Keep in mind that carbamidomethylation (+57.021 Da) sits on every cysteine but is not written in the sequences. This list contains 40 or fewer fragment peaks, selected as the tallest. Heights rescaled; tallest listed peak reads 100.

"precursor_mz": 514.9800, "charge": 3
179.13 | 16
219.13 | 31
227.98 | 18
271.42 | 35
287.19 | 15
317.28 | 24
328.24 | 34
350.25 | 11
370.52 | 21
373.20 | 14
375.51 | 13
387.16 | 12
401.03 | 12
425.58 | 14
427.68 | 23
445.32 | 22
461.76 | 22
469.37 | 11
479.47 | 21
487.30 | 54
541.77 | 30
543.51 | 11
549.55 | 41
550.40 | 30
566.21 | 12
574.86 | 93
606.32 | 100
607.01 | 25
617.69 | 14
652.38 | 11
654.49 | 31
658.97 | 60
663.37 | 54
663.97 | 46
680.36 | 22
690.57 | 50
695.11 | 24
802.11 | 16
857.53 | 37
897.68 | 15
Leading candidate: FALLSLQVPLKDAK
ID confidence: 80%
Other possibilities: something unlisted, 20%
Neutral mass: 1541.918 Da
Identified fragments: 219.13 is b2, 445.32 is b4, 387.16 is b7++, 541.77 is b10++, 606.32 is y11++ or b11++, 663.37 is b12++ or y12++

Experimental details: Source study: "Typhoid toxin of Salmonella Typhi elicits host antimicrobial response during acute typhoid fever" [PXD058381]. In terms of species, the sample is from Homo sapiens. Sample conditions: material: blood plasma, immunodepleted of 14 abundant proteins. The peptides result from digestion with trypsin. For these measurements the instrument was LTQ Orbitrap Elite and fragmentation was done by CID. MS2 resolution: low (0.5 m/z tolerance).